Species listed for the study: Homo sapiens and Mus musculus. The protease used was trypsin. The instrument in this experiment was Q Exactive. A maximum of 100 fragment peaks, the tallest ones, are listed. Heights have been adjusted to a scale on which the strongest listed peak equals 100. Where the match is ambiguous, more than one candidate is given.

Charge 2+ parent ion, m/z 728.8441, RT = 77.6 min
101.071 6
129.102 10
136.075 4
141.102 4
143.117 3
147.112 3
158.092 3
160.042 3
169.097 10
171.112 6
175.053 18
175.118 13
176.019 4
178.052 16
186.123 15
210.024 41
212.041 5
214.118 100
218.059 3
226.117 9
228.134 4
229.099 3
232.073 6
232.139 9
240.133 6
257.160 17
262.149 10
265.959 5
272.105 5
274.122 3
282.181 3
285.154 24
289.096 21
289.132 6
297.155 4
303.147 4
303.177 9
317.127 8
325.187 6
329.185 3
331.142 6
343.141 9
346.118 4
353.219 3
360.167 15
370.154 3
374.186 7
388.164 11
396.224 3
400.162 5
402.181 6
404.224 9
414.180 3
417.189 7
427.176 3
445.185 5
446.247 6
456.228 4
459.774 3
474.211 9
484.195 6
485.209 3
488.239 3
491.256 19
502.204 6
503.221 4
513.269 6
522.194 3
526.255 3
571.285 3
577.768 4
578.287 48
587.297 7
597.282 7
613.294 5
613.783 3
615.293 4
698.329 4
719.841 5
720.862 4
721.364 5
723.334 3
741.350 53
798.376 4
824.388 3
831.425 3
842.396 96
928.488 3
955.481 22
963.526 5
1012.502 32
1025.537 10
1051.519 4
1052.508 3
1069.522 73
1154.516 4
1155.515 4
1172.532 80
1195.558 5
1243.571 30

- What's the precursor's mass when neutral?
  The m/z less the proton mass (1.00728), all multiplied by 2, is 1455.674 Da.

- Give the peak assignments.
  175.118 y1 +R, 232.139 y2 +G, 303.177 y3 +A, 404.224 y4 +T, 491.256 y5 +S, 578.287 y6 +S, 741.350 y7 +Y, 842.396 y8 +T, 955.481 y9 +L, 1012.502 y10 +G, 1069.522 y11 +G, 1172.532 y12 +C, 1243.571 y13 +A, 214.118 b3 +GGV, 285.154 b4 +A, 388.164 b5 +C, 445.185 b6 +G, 502.204 b7 +G, 615.293 b8 +L, 1154.516 b13, 158.092 y1-NH3, 723.334 y7-H2O, 824.388 y8-H2O, 1051.519 y11-H2O, 526.255 y11-H2O^2, 1155.515 y12-NH3, 577.768 y12-H2O^2, 370.154 b5-H2O, 427.176 b6-H2O, 484.195 b7-H2O, 597.282 b8-H2O, 698.329 b9-H2O, 186.123 a3, 257.160 a4, 360.167 a5, 417.189 a6, 474.211 a7, 587.297 a8, 719.841 parent-H2O^2, 143.117 internal VA-CO, 171.112 internal VA, 175.053 internal AC, 218.059 internal CGG, 228.134 internal GVA, 232.073 internal ACG, 274.122 internal VAC, 289.096 internal ACGG, 331.142 internal GVAC, 136.075 immonium Y

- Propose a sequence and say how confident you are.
  GGVACGGLTYSSTAGR [confident, 99%]

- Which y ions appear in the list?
  y1, y2, y3, y4, y5, y6, y7, y8, y9, y10, y11, y12 and y13.

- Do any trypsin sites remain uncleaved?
  No.

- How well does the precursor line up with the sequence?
  The m/z should be 728.8461 in theory, so the error is -2.7 ppm.